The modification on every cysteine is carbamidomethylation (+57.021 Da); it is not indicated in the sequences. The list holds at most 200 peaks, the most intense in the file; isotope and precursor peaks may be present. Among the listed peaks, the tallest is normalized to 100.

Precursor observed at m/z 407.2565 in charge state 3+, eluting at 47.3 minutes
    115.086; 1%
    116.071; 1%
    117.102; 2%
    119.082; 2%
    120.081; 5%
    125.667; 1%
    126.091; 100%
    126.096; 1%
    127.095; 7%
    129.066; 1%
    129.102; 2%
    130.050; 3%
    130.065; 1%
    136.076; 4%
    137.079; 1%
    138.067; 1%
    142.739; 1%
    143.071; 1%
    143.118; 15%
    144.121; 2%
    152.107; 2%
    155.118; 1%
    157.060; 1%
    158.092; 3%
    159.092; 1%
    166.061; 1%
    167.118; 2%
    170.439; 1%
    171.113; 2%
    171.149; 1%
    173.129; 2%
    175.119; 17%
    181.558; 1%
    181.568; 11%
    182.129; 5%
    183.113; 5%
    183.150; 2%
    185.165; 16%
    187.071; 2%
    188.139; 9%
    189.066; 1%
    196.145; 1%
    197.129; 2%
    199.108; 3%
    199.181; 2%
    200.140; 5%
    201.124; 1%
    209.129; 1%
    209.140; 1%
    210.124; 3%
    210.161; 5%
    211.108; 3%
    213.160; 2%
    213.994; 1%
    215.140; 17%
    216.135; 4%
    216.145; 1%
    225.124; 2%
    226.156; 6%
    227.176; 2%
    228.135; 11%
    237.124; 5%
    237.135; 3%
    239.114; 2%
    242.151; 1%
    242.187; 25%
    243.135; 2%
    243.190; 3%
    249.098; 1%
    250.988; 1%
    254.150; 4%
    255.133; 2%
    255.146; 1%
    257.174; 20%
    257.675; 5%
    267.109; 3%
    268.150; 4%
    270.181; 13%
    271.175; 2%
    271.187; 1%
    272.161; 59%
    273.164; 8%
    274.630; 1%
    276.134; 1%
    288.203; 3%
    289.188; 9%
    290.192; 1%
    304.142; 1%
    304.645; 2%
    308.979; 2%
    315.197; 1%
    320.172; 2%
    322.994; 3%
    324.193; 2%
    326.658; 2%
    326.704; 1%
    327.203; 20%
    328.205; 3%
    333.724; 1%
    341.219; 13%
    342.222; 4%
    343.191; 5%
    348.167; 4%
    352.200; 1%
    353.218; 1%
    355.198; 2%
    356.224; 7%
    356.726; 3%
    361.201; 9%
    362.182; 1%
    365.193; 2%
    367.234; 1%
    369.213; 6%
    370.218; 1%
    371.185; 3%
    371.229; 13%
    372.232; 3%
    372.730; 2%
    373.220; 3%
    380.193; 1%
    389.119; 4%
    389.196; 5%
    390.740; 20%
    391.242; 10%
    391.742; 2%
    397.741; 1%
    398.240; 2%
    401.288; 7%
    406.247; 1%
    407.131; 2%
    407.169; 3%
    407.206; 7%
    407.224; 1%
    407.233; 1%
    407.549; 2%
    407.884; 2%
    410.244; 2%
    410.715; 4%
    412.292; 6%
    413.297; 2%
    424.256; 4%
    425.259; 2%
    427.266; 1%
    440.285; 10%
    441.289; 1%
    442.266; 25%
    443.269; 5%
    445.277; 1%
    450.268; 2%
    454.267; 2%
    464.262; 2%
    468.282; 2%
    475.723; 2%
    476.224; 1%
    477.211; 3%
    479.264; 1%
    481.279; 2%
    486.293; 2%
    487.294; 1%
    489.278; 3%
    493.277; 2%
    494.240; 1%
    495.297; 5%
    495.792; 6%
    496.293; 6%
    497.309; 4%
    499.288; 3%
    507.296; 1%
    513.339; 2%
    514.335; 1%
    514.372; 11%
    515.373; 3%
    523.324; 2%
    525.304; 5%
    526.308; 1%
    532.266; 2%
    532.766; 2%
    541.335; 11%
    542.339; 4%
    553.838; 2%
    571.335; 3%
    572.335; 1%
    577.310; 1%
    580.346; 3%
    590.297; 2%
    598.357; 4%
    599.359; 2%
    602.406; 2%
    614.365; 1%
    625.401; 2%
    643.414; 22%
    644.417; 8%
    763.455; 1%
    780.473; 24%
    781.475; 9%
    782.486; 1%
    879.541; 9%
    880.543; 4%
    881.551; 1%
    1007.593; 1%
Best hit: LVQVHEIILR [0.99]
PTMs: none
Formula: C56H98N16O14
Monoisotopic mass: 1218.7448 Da
Intensity explained: 29%
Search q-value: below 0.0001
Source protein: Cell morphogenesis protein PAG1 (TAO3, P40468)
Measured neutral mass: 1218.748 Da
Order not fixed by the main ion series: none
Assigned peaks: [(175.119, "y1"), (288.203, "y2"), (401.288, "y3"), (514.372, "y4"), (643.414, "y5"), (780.473, "y6"), (390.740, "y6++"), (879.541, "y7"), (1007.593, "y8"), (553.838, "y9++"), (213.160, "b2"), (341.219, "b3"), (440.285, "b4"), (410.244, "b7++"), (523.324, "b9++"), (158.092, "y1-NH3"), (271.175, "y2-NH3"), (625.401, "y5-H2O"), (495.297, "y8-H2O++"), (495.792, "y8-NH3++"), (324.193, "b3-NH3"), (185.165, "a2"), (412.292, "a4"), (327.203, "internal-VQV"), (362.182, "internal-HEI-H2O"), (365.193, "internal-QVH"), (380.193, "internal-HEI"), (464.262, "internal-VQVH"), (479.264, "internal-VHEI"), (493.277, "internal-HEII"), (494.240, "internal-QVHE"), (328.205, "internal-VQV isotope"), (342.222, "b3 isotope"), (391.242, "y6++ isotope"), (391.742, "y6++ 2nd isotope"), (413.297, "a4 isotope"), (441.289, "b4 isotope"), (496.293, "y8-NH3++ isotope"), (515.373, "y4 isotope"), (644.417, "y5 isotope"), (781.475, "y6 isotope"), (880.543, "y7 isotope"), (881.551, "y7 2nd isotope")]

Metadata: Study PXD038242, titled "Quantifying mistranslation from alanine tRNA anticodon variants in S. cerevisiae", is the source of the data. Origin (species): Saccharomyces cerevisiae. The sample: material: cells; medium: medium lacking leucine and uracil. Proteins were subjected to digestion with trypsin. For these measurements the instrument was Orbitrap Eclipse and fragmentation was done by HCD.